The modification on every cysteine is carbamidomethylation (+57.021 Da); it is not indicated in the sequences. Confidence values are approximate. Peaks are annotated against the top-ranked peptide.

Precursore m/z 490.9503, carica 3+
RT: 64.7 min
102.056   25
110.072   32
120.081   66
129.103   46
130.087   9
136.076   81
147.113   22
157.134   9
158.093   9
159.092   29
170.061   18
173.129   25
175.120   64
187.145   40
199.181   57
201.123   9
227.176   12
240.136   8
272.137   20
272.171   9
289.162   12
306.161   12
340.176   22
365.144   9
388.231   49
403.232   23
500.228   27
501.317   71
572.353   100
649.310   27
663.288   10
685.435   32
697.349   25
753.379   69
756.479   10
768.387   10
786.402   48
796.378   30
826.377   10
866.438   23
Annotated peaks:
572.353: y5+
501.317: y4+
175.120: y1+
388.231: y3+
786.402: b8+
685.435: y6+
697.349: b7-H2O+
102.056: immonium E
272.137: y2-NH3+
289.162: y2+
756.479: y7+
768.387: b8-H2O+
158.093: y1-NH3+
240.136: b2-H2O+
Possible peptides: {"KEPATTSALALVNR": "99%"}
Modified residues: none | Molecular formula: C63H111N19O21 | Calculated mass: 1469.8202 Da | Organism: Mus musculus | Neutral mass: 1469.829 Da | Order not fixed by the main ion series: K1-S7

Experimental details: Taxon: Mus musculus. Proteins were cut into peptides with trypsin. Which instrument and fragmentation? Q Exactive and HCD.